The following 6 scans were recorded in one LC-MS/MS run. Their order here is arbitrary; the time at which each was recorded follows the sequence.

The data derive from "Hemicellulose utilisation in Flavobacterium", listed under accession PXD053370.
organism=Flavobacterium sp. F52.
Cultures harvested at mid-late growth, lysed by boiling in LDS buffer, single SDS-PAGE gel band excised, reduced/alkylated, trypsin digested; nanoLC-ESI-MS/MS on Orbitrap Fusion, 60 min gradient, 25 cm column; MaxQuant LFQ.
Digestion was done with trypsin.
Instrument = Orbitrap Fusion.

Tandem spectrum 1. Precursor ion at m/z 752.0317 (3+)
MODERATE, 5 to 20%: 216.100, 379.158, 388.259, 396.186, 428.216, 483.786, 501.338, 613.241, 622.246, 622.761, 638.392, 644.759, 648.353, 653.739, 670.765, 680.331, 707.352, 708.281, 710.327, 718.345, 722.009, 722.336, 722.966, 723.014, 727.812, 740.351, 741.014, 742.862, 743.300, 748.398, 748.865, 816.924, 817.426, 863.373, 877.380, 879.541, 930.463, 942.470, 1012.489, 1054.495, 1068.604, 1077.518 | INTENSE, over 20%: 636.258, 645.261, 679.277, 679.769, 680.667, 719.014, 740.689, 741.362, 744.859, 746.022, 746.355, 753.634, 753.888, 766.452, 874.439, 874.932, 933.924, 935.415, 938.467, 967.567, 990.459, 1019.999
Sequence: TNYQDHAENNTSLQHLIQK, probability 99%
Ion assignments: y3 at 388.259, y4 at 501.338, y5 at 638.392, y6 at 766.452, y7 at 879.541, y8²⁺ at 483.786, y11²⁺ at 648.353, y13²⁺ at 748.398, y14²⁺ at 816.924, y15²⁺ at 874.439, y16²⁺ at 938.467, y17²⁺ at 1019.999, y17³⁺ at 680.331, y18³⁺ at 718.345, b2 at 216.100, b3 at 379.158, b5 at 622.246, b11²⁺ at 644.759, b15²⁺ at 877.380, b16²⁺ at 933.924, b17²⁺ at 990.459, b18²⁺ at 1054.495, b11-NH3²⁺ at 636.258, b12-H2O²⁺ at 679.277, b12-NH3²⁺ at 679.769, prec-H2O³⁺ at 746.022, prec-NH3³⁺ at 746.355, b11²⁺ 13C at 645.261, y17³⁺ 13C at 680.667, y14²⁺ 13C at 817.426
tR = 23.0 min

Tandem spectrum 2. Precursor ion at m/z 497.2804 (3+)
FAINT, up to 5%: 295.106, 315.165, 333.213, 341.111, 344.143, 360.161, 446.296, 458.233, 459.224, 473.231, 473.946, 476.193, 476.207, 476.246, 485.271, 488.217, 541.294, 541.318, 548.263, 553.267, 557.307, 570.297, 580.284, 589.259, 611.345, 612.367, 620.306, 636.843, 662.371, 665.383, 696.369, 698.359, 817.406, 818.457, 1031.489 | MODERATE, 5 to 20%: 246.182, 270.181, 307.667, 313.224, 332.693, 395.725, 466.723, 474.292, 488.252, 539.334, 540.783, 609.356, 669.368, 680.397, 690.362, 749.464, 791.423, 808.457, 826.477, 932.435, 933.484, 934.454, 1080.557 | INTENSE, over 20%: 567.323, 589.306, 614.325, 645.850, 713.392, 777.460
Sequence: AKLPFDKTDLDVK, probability 99%
Ion assignments: y2 at 246.182, y4 at 474.292, y6 at 690.362, y7 at 818.457, y8 at 933.484, y9 at 1080.557, y9²⁺ at 540.783, y10²⁺ at 589.306, y11²⁺ at 645.850, b3 at 313.224, y11-H2O²⁺ at 636.843, b5-H2O at 539.334, b11-NH3²⁺ at 614.325, internal DLD at 344.143, internal PFDK at 488.252
tR = 26.1 min

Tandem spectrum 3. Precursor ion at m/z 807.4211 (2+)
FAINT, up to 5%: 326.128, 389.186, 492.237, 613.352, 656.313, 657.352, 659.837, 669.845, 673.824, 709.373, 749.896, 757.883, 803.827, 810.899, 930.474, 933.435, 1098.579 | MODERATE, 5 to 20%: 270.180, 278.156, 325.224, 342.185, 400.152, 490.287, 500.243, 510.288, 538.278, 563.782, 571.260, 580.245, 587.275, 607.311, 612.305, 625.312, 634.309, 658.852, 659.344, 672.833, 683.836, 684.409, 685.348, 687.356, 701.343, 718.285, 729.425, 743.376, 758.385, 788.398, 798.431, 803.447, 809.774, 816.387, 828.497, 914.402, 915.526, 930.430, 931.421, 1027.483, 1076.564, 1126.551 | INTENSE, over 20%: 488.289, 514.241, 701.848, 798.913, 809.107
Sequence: VIGMHFMNPVPIMK, probability 99%
Ion assignments: y2 at 278.156, y4 at 488.289, y6 at 684.409, y9 at 1076.564, y10²⁺ at 607.311, y11²⁺ at 672.833, y12²⁺ at 701.343, y13²⁺ at 757.883, b3 at 270.180, b5 at 538.278, b6 at 685.348, b7 at 816.387, b8 at 930.430, b9 at 1027.483, b9²⁺ at 514.241, b10 at 1126.551, b10²⁺ at 563.782, b11²⁺ at 612.305, b12-H2O²⁺ at 659.837, a5 at 510.288, a6 at 657.352, a7 at 788.398, prec-NH3²⁺ at 798.913, internal GMH at 326.128, internal PIM at 342.185, y12²⁺ 13C at 701.848, y13²⁺ 13C at 758.385
tR = 39.1 min

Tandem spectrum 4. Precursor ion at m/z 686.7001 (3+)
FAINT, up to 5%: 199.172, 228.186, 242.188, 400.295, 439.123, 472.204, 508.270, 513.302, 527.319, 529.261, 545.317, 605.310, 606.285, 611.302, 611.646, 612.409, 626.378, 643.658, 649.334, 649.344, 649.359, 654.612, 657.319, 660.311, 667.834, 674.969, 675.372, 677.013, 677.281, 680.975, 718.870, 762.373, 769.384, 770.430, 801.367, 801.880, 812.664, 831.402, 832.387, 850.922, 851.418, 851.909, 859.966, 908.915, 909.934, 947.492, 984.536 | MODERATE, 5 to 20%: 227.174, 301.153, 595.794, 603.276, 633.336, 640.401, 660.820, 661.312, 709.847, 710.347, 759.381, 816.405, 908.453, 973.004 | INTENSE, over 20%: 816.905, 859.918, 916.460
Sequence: LLISNVVEQDGKEPQFNK, probability 99%
Ion assignments: y5 at 633.336, y6 at 762.373, y8 at 947.492, y10²⁺ at 595.794, y11²⁺ at 660.311, y12²⁺ at 709.847, y13²⁺ at 759.381, y14²⁺ at 816.405, y15²⁺ at 859.918, y16²⁺ at 916.460, y17²⁺ at 973.004, b2 at 227.174, b6 at 640.401, y15-H2O²⁺ at 850.922, a6 at 612.409, internal VEQD at 472.204, y12²⁺ 13C at 710.347, y15-H2O²⁺ 13C at 851.418
tR = 31.7 min

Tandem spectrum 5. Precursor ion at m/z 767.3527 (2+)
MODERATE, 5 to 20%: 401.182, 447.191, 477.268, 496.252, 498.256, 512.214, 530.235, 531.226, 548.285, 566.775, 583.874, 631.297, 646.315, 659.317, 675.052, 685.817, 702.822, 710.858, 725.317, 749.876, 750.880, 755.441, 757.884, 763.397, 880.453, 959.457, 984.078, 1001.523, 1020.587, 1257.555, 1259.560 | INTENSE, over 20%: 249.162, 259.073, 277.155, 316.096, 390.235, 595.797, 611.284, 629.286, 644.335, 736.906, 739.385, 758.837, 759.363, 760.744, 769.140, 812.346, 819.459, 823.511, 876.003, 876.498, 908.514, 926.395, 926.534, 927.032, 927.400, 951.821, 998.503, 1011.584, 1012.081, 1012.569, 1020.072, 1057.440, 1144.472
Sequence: YLISMNSNDWYK, probability 99%
Ion assignments: y3 at 496.252, y4 at 611.284, y5 at 725.317, y6 at 812.346, y7 at 926.395, y8 at 1057.440, y9 at 1144.472, y10 at 1257.555, y10²⁺ at 629.286, y11²⁺ at 685.817, b2 at 277.155, b3 at 390.235, b4 at 477.268, a2 at 249.162, prec-NH3²⁺ at 758.837, y7 13C at 927.400
tR = 38.2 min

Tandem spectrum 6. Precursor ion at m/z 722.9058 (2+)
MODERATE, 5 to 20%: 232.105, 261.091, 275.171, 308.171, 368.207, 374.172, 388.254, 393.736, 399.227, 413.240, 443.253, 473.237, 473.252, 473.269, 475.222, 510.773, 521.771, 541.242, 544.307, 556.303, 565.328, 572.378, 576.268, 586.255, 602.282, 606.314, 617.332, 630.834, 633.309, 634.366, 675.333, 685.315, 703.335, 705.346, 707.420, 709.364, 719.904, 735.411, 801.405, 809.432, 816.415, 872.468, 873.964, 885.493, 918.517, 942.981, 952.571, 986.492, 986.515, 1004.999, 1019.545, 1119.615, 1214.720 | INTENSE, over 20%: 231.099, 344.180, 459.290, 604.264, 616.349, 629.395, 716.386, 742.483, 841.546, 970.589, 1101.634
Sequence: TELMEVIGLALQK, probability 99%
Ion assignments: y2 at 275.171, y3 at 388.254, y4 at 459.290, y5 at 572.378, y6 at 629.395, y7 at 742.483, y8 at 841.546, y9 at 970.589, y10 at 1101.634, y11 at 1214.720, b2 at 231.099, b3 at 344.180, b4 at 475.222, b5 at 604.264, b6 at 703.335, b7 at 816.415, b9 at 986.515, y9-H2O at 952.571, b5-H2O at 586.255, b6-H2O at 685.315, a5 at 576.268, a6 at 675.333, internal ME at 261.091, internal ELM at 374.172
tR = 44.6 min